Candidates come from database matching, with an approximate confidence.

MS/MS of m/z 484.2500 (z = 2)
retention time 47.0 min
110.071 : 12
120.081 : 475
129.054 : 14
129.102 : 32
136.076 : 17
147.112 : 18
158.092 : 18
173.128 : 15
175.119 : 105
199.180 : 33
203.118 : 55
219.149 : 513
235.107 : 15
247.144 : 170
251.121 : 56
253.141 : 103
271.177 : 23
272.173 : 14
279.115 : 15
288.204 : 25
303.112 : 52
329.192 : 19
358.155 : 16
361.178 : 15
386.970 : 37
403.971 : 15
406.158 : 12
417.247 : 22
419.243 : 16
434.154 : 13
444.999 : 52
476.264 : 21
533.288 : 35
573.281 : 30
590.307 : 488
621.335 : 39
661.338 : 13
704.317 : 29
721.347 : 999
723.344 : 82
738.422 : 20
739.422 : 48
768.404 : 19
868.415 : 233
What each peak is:
mz,ion
175.119,y1+ +R
288.204,y2+ +L
419.243,y3+ +M
533.288,y4+ +N
590.307,y5+ +G
721.347,y6+ +M
361.178,y6++
868.415,y7+ +F
247.144,b2+ +VF
158.092,y1-NH3+
271.177,y2-NH3+
573.281,y5-NH3+
704.317,y6-NH3+
219.149,a2+
251.121,internal FM-CO
279.115,internal FM
303.112,internal MGN
434.154,internal MGNM
120.081,imm(F)
Candidate: VFMGNMLR (prob. 90%)
Mods: none | Intensity explained: 82% | Cleavages seen: 7 of 7 | Order not fixed by the main ion series: none

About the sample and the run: Organism(s): Homo sapiens. The experiment used HCD for fragmentation.